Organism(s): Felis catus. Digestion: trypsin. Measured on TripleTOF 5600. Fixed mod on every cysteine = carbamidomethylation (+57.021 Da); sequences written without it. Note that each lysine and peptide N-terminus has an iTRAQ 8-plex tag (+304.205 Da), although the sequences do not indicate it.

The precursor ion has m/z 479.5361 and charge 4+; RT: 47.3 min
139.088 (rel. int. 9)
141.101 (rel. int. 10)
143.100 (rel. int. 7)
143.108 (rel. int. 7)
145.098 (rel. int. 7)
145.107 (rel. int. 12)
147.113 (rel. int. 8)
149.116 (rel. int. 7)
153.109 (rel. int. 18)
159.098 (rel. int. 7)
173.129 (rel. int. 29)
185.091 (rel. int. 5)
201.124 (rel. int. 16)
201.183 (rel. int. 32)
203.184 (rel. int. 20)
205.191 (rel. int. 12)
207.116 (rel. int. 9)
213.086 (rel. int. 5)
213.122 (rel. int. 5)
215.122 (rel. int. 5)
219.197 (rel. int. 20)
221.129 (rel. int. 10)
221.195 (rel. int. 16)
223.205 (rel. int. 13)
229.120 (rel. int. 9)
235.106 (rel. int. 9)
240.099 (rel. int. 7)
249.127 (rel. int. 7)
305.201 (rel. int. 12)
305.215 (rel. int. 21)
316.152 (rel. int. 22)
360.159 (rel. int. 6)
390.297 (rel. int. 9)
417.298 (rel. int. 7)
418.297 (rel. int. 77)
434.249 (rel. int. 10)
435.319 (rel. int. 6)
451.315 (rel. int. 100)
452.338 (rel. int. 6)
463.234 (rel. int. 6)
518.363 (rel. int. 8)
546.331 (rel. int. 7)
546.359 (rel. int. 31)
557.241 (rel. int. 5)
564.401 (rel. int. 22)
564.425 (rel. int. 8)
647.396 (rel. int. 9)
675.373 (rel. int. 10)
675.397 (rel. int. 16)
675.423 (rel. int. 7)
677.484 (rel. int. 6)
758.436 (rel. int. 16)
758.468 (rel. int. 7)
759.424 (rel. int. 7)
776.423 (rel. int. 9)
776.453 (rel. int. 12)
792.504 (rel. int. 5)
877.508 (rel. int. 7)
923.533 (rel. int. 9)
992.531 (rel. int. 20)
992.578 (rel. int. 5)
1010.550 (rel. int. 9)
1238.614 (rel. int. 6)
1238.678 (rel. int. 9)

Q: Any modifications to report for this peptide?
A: No, nothing to report.

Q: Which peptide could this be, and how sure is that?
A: LQETFSLDLLK (confidence 99%)

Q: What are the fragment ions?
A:
173.129,int SL-CO
201.124,int SL
229.120,int LD
235.106,int FS
305.215,tag ion
316.152,int SLD
390.297,a1
418.297,b1
451.315,y1
518.363,a2
546.359,b2
564.401,y2
647.396,a3
675.397,b3
677.484,y3
758.436,b4-H2O
759.424,b4-NH3
776.453,b4
792.504,y4
992.531,b6-H2O
1010.550,b6
1238.678,b8

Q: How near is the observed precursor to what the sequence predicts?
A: Against the calculated m/z of 479.5395, the error is -7.0 ppm.

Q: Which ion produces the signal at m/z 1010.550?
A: At m/z 1010.550 the ion is b6, which denotes the first 6 residues (LQETFS), charge 1+.

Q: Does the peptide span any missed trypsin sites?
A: Count: 0.

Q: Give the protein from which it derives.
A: Large ribosomal subunit protein mL44 (MRPL44, A0ABI7ZJE9), residues 79 to 89.